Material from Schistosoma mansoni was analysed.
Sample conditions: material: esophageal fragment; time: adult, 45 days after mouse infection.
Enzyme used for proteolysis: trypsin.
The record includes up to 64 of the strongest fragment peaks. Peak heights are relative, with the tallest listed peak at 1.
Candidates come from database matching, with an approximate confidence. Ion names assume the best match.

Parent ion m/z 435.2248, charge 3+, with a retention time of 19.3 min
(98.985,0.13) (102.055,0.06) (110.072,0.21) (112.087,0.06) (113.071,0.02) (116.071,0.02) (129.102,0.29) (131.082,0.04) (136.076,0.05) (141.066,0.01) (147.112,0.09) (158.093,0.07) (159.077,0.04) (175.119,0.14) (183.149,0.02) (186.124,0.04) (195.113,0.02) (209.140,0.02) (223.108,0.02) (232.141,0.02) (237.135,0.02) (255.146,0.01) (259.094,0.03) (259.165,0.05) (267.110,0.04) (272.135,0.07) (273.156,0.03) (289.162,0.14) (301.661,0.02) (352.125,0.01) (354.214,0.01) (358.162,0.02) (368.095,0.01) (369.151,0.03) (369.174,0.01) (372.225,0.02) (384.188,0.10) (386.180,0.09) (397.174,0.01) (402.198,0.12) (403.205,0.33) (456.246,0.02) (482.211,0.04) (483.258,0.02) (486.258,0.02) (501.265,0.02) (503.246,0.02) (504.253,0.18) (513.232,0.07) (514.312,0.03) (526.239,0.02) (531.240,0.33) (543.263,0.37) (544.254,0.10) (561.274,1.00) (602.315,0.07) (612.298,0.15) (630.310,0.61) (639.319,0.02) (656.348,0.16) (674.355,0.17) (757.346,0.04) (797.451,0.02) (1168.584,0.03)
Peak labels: 175.12 y(1), 232.14 y(2), 289.16 y(3), 403.21 y(4), 504.25 y(5), 561.27 y(6), 674.36 y(7), 273.16 b(3), 402.20 b(4), 531.24 b(5), 630.31 b(6), 158.09 y(1)-NH3, 272.14 y(3)-NH3, 386.18 y(4)-NH3, 543.26 y(6)-H2O, 656.35 y(7)-H2O, 255.15 b(3)-H2O, 384.19 b(4)-H2O, 513.23 b(5)-H2O, 612.30 b(6)-H2O, 503.25 a(5), 602.32 a(6), 131.08 GT-CO internal, 141.07 GT-H2O internal, 159.08 GT internal, 186.12 GK internal, 259.09 EE internal, 358.16 EEV internal, 486.26 KEEV internal, 102.06 E immonium, 112.09 R-NH3 immonium
Peptide matches:
* SGKEEVIGTNGGR: 0.99
Modifications: none | Calculated mass: 1302.6528 Da | Mass error: -0.2 ppm | Share of listed intensity explained: 76% | Order not shown by the fragments: S1-K3